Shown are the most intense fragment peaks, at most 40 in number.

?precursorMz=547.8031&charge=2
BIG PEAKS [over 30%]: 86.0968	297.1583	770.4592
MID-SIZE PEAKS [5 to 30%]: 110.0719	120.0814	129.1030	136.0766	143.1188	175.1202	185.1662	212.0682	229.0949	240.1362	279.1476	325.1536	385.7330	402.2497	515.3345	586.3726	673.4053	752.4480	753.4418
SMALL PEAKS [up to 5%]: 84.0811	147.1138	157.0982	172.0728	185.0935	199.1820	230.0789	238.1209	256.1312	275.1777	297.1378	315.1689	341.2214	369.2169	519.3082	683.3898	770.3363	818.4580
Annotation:
- Imm-L/I, 86.0968
- internal-PS-CO, 157.0982
- y1, 175.1202
- internal-PS, 185.0935
- b3, 212.0682
- internal-PSA-H2O, 238.1209
- internal-PSA, 256.1312
- a4, 297.1583
- b4, 325.1536
- internal-IIN, 341.2214
- internal-IPSA, 369.2169
- y7++, 385.7330
- y3, 402.2497
- y4, 515.3345
- y5, 586.3726
- y6, 673.4053
- y7-H2O, 752.4480
- y7, 770.4592
Peptide candidates:
1. GD[-18.0106]GIPSAIINR - likely, 80%
Neutral mass: 1093.592 Da

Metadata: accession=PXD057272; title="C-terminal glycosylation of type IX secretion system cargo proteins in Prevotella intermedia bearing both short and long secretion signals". Sample: Prevotella intermedia ATCC 25611 = DSM 20706. Sample conditions: strain: ATCC 25611; medium: brain-heart infusion and tryptic soy broth with hemin, vitamin K and cysteine; time: 24 h growth. Proteins were subjected to digestion with trypsin. The mass spectrometer was Orbitrap Fusion Lumos.